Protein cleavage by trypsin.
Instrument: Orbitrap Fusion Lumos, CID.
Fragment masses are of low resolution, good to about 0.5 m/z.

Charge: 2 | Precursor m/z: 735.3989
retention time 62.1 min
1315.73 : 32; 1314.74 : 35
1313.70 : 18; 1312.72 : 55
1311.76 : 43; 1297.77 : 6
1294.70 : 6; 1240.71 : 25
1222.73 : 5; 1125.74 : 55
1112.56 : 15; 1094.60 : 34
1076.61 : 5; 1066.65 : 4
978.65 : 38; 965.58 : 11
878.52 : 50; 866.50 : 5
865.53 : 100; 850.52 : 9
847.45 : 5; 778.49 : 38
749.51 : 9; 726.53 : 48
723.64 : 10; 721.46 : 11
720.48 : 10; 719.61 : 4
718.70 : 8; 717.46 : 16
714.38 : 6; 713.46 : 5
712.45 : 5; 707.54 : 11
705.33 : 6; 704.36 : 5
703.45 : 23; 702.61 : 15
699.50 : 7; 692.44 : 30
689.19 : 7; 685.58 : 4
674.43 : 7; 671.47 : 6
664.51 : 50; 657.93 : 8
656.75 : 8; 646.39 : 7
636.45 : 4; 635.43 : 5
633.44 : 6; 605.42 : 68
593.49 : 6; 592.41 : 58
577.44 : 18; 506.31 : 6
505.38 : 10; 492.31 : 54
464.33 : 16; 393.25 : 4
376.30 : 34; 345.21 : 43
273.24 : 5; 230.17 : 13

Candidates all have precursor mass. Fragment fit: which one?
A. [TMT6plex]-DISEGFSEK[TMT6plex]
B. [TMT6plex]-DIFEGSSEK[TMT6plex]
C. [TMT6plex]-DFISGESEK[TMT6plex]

C

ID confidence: confident
Peak annotations:
* 345.21 = b1
* 376.30 = y1
* 464.33 = a2
* 492.31 = b2
* 505.38 = y2
* 577.44 = a3
* 592.41 = y3
* 593.49 = y3 13C
* 605.42 = b3
* 674.43 = b4-H2O
* 692.44 = b4
* 703.45 = y4-H2O
* 721.46 = y4
* 726.53 = parent-H2O^2
* 749.51 = b5
* 778.49 = y5
* 847.45 = y6-H2O
* 850.52 = a6
* 865.53 = y6
* 866.50 = y6 13C
* 878.52 = b6
* 965.58 = b7
* 978.65 = y7
* 1066.65 = a8
* 1076.61 = b8-H2O
* 1094.60 = b8
* 1125.74 = y8